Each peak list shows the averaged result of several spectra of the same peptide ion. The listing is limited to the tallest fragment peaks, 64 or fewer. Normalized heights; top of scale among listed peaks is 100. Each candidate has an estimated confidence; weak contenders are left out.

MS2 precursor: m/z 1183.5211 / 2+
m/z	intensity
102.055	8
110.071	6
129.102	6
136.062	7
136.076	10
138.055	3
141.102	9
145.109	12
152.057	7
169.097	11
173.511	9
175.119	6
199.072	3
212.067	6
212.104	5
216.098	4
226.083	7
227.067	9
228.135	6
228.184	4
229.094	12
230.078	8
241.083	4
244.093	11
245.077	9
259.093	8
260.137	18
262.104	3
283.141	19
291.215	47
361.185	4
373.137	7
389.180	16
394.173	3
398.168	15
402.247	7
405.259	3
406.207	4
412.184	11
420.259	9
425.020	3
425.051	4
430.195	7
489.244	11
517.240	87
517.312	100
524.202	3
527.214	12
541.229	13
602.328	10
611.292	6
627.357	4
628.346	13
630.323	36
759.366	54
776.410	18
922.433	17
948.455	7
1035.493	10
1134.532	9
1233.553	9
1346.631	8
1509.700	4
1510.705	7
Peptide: [+144.1021]-DEQIEYIS[+79.9663]ESGDMQPEK[+144.1021] (75%) / [+144.1021]-DEQIEYISES[+79.9663]GDMQPEK[+144.1021] (20%)
The fragments leave the site open.
Fragment assignments for the leading candidate:
- 102.055: imm E
- 136.076: imm Y
- 145.109: cleaved tag
- 260.137: b1
- 291.215: y1
- 361.185: a2
- 389.180: b2
- 402.247: y2-H2O
- 420.259: y2
- 489.244: a3
- 517.240: b3
- 517.312: y3
- 602.328: a4
- 627.357: y4-H2O
- 628.346: y4-NH3
- 630.323: b4
- 759.366: b5
- 776.410: y5
- 922.433: b6
- 948.455: y7
- 1134.532: parent-H3PO4++
- 1346.631: y11-H3PO4
- 1509.700: y12-H3PO4

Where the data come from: The sample was prepared from Plasmodium falciparum. The spectra were recorded with HCD fragmentation.